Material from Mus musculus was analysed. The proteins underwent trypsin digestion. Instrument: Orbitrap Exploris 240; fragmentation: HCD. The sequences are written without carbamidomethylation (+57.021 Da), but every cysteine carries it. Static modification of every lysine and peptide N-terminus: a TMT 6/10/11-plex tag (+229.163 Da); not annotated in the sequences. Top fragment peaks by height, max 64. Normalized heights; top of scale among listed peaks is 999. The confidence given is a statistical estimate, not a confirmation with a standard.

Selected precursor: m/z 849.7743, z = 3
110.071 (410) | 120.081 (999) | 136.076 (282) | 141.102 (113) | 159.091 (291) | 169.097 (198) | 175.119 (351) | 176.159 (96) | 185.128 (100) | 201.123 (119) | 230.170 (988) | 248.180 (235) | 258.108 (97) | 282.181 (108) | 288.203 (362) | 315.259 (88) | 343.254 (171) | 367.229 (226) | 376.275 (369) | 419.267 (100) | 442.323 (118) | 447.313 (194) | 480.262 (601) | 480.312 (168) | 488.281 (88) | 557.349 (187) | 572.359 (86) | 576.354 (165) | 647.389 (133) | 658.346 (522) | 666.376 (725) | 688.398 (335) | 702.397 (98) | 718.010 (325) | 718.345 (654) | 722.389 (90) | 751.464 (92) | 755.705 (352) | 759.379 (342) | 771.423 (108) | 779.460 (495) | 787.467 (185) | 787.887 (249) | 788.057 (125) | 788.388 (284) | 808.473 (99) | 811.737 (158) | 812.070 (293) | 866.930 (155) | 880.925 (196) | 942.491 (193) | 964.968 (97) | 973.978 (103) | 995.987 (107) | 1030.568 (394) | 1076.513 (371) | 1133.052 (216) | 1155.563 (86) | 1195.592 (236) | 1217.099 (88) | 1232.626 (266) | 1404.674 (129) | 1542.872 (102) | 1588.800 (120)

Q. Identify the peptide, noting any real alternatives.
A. IVDRMDLAGDSDGWVSLAELR (99%)

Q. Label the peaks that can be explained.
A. 159.091 imm(W), 175.119 y1, 230.170 whole tag, 288.203 y2, 315.259 a1, 343.254 b1, 442.323 b2, 480.262 b6(2+), 488.281 y4, 557.349 b3, 658.346 b10(2+), 688.398 y6, 759.379 b12(2+), 787.467 y7, 787.887 b13(2+), 788.388 b13(2+)+i, 880.925 b14(2+), 942.491 b6-NH3, 964.968 b16-H2O(2+), 973.978 b16(2+), 995.987 y18(2+), 1030.568 y9, 1232.626 y11, 1404.674 y13, 1588.800 y15

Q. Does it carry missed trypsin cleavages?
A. After R4; 1 in total.

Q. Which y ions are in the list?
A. y1, y2, y4, y6, y7, y9, y11, y13, y15 and y18.